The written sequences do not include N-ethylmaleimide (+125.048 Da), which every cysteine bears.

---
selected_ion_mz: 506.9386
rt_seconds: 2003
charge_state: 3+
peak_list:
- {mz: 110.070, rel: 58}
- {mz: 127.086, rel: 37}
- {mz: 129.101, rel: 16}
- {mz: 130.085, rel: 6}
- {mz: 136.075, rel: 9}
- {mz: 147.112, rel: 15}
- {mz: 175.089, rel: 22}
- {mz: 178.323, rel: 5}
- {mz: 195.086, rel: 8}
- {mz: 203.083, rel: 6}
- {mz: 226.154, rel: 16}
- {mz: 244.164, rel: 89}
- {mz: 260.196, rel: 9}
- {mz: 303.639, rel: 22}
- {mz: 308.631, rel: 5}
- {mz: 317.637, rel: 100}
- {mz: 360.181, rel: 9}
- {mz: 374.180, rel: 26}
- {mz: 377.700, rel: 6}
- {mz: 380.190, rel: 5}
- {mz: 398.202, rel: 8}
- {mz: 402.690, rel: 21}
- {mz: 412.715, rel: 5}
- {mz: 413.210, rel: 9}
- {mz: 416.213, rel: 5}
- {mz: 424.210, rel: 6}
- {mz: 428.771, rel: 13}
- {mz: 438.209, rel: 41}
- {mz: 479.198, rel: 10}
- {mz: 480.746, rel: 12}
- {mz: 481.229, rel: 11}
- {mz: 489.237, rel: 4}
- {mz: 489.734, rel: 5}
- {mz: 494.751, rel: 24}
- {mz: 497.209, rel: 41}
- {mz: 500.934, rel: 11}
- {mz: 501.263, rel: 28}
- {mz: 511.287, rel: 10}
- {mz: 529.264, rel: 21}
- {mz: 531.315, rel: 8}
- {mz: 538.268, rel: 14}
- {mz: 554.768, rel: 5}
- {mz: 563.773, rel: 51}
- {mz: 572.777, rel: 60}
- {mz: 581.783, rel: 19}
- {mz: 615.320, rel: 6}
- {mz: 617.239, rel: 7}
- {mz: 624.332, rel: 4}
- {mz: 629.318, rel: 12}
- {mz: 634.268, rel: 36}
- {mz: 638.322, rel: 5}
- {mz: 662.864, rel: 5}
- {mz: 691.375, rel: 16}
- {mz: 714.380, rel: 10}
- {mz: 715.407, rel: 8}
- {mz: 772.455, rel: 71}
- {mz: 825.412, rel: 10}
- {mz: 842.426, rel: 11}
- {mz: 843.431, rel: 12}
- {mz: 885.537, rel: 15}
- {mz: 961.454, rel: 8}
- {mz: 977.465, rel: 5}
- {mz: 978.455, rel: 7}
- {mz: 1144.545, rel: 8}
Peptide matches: {"HGTSNHLGAISSIPK": 0.99}
Modified residues: none | Elemental formula: C65H107N21O21 | Precursor mass error: -0.7 ppm | Bond coverage: 12 of 14 | Neutral mass: 1517.794 Da
Marked peaks:
317.637	b6 2+
244.164	y2
772.455	y8
572.777	b12-H2O 2+
110.070	Imm-H
497.209	b5
438.209	b9 2+
634.268	b6
501.263	precursor-NH3 3+
374.180	b7 2+
494.751	b10 2+
402.690	b8 2+
529.264	b11-H2O 2+
581.783	b12 2+
226.154	y2-H2O
691.375	y14 2+
129.101	y1-H2O
885.537	y9
147.112	y1
538.268	b11 2+
629.318	b13-H2O 2+
500.934	precursor-H2O 3+
479.198	b5-H2O
1144.545	b12-H2O
531.315	y5
195.086	b2
617.239	b6-NH3
130.085	y1-NH3
308.631	b6-H2O 2+
662.864	y13 2+
638.322	b13 2+

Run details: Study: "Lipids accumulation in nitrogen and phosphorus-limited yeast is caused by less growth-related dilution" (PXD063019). Species listed for the study: Yarrowia lipolytica and Rhodotorula toruloides. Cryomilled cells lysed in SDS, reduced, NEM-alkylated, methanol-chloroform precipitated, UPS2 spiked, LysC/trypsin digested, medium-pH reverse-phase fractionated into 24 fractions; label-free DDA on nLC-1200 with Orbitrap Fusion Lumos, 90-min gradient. Sample conditions: strain: IFO0880; material: cells; method: label-free data-dependent acquisition, Orbitrap Fusion Lumos. Proteins were cut into peptides with trypsin. Fragmentation technique: HCD.